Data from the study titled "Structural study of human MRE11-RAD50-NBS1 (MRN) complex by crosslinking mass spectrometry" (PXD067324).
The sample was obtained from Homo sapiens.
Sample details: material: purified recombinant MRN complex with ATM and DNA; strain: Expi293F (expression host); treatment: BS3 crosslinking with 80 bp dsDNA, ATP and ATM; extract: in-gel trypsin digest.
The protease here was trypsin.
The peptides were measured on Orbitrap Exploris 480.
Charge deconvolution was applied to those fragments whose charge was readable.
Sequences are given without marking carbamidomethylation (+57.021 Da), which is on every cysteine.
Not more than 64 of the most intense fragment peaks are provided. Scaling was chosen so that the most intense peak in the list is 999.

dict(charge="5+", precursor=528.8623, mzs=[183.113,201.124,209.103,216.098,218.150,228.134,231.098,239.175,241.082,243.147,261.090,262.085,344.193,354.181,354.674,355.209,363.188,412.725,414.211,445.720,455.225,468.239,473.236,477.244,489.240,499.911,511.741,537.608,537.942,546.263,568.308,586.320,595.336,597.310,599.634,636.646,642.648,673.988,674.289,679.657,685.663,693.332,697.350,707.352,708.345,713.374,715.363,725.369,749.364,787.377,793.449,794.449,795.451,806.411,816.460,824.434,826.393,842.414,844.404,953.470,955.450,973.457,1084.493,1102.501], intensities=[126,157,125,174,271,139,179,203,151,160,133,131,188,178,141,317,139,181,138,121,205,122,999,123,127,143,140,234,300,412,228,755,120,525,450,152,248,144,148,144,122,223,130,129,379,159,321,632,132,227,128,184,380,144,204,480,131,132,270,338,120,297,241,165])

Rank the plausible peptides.
KNTELEEWLRQEMEVQNQHAK
Posterior probability: 0.99
Runners-up: -

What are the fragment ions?
473.236 -> b4; 586.320 -> b5; 725.369 -> y6; 597.310 -> y5; 824.434 -> y7; 599.634 -> y14 3+; 708.345 -> y6-NH3; 715.363 -> b6; 355.209 -> y3; 537.942 -> y13 3+ iso1; 218.150 -> y2; 844.404 -> b7; 642.648 -> y15 3+; 537.608 -> y13 3+; 568.308 -> b5-H2O; 455.225 -> b4-H2O; 344.193 -> b3; 412.725 -> y7 2+; 231.098 -> TE internal; 216.098 -> NT internal; 243.147 -> b2; 201.124 -> y2-NH3; 499.911 -> y12 3+; 354.674 -> y6-NH3 2+; 363.188 -> y6 2+; 228.134 -> VQ internal; 414.211 -> RQE internal; 261.090 -> EM internal; 749.364 -> y12 2+; 826.393 -> b7-H2O; 697.350 -> b6-H2O; 209.103 -> HA internal; 477.244 -> y8 2+; 685.663 -> y16 3+; 468.239 -> y8-H2O 2+

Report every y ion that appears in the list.
y2, y3, y5, y6, y7, y8, y12, y13, y14, y15 and y16.

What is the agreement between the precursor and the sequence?
Expected m/z 528.8625; deviation -0.4 ppm.

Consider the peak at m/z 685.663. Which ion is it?
The peak at m/z 685.663 comes from y16 3+, that is, the last 16 residues (EEWLRQEMEVQNQHAK), charge 3+.